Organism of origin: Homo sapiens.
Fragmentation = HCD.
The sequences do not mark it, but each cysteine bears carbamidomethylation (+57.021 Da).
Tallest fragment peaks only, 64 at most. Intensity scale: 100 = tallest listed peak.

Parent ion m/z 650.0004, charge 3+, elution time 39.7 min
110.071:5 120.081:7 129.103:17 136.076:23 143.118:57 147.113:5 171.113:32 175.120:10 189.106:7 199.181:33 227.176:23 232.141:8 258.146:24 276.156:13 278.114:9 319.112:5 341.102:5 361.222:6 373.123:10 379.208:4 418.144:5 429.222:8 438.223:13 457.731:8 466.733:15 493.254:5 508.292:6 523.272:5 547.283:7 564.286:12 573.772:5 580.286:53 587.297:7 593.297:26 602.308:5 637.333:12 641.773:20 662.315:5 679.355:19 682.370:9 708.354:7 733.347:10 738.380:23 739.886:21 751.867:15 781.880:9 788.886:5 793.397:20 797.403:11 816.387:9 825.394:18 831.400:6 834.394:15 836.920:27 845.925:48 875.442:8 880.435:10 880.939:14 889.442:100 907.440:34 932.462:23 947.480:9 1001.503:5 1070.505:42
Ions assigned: y1 +K at 147.113 | y2 +E at 276.156 | y4 +RD at 547.283 | y5 +D at 662.315 | y6 +A at 733.347 | y7 +T at 834.394 | y8 +L at 947.480 | y11^2+ +RFI at 682.370 | y12^2+ +D at 739.886 | y13^2+ +D at 797.403 | y14^2+ +P at 845.925 | y14^3+ at 564.286 | y15^2+ +S at 889.442 | y15^3+ at 593.297 | b2 +AV at 171.113 | b3 +S at 258.146 | b9 at 1001.503 | b15^2+ at 836.920 | y1-H2O at 129.103 | y7-H2O at 816.387 | y13-NH3^2+ at 788.886 | y15-H2O^2+ at 880.435 | a2 at 143.118 | int IL-CO at 199.181 | int IL at 227.176 | immonium F at 120.081 | y15-H2O^2+ isotope at 880.939
ID: AVSPDDRFILTADRDEK
Est. probability: 99%
Alternatives: none found
Mods: none
Formula: C83H134N24O30
Calculated mass: 1946.9698 Da
Share of listed intensity explained: 53%
Bond coverage: 12 of 16
Protein match: tRNA (guanine-N(7)-)-methyltransferase non-catalytic subunit WDR4 (WDR4, P57081)
Location: 152-168
Protein's organism: Homo sapiens